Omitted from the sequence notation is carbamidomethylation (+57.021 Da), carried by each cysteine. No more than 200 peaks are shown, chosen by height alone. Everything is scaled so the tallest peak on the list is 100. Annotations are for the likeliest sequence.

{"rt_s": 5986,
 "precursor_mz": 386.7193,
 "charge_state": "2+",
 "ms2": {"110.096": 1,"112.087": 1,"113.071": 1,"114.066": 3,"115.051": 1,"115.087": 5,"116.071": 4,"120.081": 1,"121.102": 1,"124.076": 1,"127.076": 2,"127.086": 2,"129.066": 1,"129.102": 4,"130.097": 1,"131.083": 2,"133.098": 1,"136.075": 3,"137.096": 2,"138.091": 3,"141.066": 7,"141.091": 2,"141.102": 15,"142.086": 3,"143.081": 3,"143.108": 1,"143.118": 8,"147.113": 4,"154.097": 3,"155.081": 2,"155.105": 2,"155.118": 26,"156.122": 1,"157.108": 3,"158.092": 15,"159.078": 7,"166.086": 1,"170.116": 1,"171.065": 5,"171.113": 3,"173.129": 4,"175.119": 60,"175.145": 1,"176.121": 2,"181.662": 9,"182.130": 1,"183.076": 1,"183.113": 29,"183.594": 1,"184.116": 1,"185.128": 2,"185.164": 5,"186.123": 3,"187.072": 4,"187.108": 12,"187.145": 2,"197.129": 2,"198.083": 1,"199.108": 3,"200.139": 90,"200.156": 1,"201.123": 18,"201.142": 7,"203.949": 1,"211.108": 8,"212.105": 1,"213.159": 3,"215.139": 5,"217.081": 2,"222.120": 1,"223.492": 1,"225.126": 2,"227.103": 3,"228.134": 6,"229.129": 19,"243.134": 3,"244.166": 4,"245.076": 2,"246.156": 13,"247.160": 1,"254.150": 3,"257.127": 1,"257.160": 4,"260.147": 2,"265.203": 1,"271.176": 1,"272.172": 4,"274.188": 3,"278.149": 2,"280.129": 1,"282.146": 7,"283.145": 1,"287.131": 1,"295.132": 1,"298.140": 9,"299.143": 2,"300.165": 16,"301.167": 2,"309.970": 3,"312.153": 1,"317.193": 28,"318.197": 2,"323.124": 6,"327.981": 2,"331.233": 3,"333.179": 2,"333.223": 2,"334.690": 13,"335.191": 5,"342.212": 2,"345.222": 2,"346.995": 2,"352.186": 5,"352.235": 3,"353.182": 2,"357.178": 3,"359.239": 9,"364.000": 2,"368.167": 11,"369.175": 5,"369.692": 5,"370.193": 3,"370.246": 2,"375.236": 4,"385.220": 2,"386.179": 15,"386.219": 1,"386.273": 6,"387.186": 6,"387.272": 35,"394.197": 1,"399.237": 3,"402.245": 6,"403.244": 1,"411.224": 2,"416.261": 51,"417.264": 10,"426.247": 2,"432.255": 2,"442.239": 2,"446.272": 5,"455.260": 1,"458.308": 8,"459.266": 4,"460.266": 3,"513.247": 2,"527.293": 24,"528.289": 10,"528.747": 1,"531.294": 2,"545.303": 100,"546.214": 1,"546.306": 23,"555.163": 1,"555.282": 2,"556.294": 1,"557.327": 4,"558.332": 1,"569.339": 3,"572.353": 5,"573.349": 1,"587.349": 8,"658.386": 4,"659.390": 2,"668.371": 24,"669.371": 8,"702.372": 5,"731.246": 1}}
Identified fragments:
- 545.303: y5
- 200.139: a2
- 175.119: y1
- 416.261: y4
- 317.193: y3
- 527.293: y5-H2O
- 546.306: y5 isotope
- 229.129: y2-NH3
- 300.165: y3-NH3
- 158.092: y1-NH3
- 246.156: y2
- 417.264: y4 isotope
- 143.118: int(VA-CO)
- 211.108: b2-NH3
- 201.142: a2 isotope
- 228.134: b2
- 115.087: int(AA-CO)
- 215.139: int(IE-CO)
- 658.386: y6
- 171.113: int(VA)
- 143.081: int(AA)
- 399.237: y4-NH3
- 357.178: b3
- 157.108: y1-H2O
- 243.134: int(IE)
- 318.197: y3 isotope
- 176.121: y1 isotope
- 301.167: y3-NH3 isotope
- 659.390: y6 isotope
- 112.087: imm. R-NH3
- 247.160: y2 isotope
Putative peptide: NIEVAAR, probability 0.99
PTMs: none; Precursor mass error: +0.2 ppm; Matched intensity: 48%; Backbone bonds with an ion: 6 of 6; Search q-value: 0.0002; From protein: Probable transcriptional regulatory protein Rv2603c (Rv2603c, P9WGA5); Measured neutral mass: 771.424 Da; Order not fixed by the main ion series: none

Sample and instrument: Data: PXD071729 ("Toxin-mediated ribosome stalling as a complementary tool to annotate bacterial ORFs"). Sample species: Mycobacterium tuberculosis H37Rv. Proteolysis: trypsin. The spectra were recorded on Orbitrap Eclipse.